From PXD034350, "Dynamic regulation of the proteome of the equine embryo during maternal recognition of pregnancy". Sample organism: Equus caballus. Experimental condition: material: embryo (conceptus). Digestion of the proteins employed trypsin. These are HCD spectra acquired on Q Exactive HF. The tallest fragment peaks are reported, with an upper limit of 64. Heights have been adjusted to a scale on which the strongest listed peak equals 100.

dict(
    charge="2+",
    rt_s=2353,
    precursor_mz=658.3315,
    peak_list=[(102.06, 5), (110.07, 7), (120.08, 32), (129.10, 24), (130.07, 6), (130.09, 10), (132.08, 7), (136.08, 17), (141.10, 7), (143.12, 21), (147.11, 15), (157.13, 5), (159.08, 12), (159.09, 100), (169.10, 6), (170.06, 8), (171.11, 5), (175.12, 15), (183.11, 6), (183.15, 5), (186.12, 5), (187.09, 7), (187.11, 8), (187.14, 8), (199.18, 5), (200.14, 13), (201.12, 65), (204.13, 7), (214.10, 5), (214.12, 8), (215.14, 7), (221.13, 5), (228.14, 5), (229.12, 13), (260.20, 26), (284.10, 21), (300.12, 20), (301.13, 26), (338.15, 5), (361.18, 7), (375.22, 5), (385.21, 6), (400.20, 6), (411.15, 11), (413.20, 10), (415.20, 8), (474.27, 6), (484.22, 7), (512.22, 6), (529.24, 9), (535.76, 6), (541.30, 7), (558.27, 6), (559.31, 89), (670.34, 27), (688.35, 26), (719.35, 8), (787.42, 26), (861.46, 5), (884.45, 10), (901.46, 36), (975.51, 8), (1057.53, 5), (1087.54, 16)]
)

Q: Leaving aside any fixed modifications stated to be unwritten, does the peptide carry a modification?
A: The answer is no.

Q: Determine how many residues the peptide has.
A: Length: 11 residues.

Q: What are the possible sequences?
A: DIWNVEPSDLK, probability 0.99

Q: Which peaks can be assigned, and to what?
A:
102.06,imm. E
129.10,y1-H2O
130.09,y1-NH3
147.11,y1
159.09,imm. W
186.12,internal NV-CO
201.12,a2
214.12,internal NV
229.12,b2
260.20,y2
300.12,internal PSD
301.13,internal WN
375.22,y3
385.21,y7-H2O²⁺
400.20,internal WNV
413.20,internal VEPS
415.20,b3
512.22,b4-NH3
529.24,b4
535.76,y9-NH3²⁺
541.30,y5-H2O
559.31,y5
670.34,y6-H2O
688.35,y6
787.42,y7
901.46,y8
1087.54,y9

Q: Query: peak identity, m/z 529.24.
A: m/z 529.24 is b4: the first 4 residues (DIWN), charge 1+.

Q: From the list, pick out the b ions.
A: b2, b3 and b4.

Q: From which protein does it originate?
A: Alpha-1,4 glucan phosphorylase (PYGL, A0A9L0TSV9), residues 824 to 834.

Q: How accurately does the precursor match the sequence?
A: The calculated m/z comes out at 658.3301, for an error of +2.2 ppm.